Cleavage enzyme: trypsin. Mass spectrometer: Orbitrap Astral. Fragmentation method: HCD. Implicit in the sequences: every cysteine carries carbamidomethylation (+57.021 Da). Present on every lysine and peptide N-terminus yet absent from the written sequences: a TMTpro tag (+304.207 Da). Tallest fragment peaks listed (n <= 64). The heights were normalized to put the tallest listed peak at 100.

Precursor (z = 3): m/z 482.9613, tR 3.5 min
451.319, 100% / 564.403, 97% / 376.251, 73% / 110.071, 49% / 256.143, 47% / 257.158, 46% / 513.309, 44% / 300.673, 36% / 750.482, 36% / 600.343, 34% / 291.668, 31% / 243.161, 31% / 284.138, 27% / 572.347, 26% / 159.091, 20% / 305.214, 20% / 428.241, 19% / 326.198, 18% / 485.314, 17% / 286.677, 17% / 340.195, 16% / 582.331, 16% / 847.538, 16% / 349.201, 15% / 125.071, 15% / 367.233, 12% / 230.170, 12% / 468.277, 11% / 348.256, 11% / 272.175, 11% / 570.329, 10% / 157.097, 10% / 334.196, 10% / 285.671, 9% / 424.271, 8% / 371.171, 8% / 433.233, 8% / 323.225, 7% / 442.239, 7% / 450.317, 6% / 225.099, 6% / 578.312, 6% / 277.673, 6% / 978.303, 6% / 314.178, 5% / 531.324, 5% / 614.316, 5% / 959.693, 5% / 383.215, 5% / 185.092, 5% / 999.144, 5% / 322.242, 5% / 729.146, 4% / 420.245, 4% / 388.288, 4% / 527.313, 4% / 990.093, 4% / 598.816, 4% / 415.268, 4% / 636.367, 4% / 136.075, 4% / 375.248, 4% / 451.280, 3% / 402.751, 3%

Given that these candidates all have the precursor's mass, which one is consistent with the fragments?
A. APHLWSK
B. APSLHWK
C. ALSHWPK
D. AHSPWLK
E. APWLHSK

Answer: D, AHSPWLK. b and y ions that find a matching peak: 2 for A, 2 for B, 2 for C, 12 for D and 2 for E.

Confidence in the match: near certain, 99%
Assignments: 451.319 y_1 +K, 564.403 y_2 +L, 750.482 y_3 +W, 847.538 y_4 +P, 424.271 y_4(2+), 376.251 b_1 +A, 513.309 b_2 +H, 257.158 b_2(2+), 600.343 b_3 +S, 300.673 b_3(2+), 349.201 b_4(2+) +P, 442.239 b_5(2+) +W, 367.233 y_3-NH3(2+), 527.313 y_6-H2O(2+), 582.331 b_3-H2O, 291.668 b_3-H2O(2+), 340.195 b_4-H2O(2+), 433.233 b_5-H2O(2+), 348.256 a_1, 485.314 a_2, 572.347 a_3, 157.097 int SP-CO, 185.092 int SP, 225.099 int HS, 256.143 int PW-CO, 284.138 int PW, 371.171 int SPW, 110.071 Imm-H, 159.091 Imm-W, 305.214 whole tag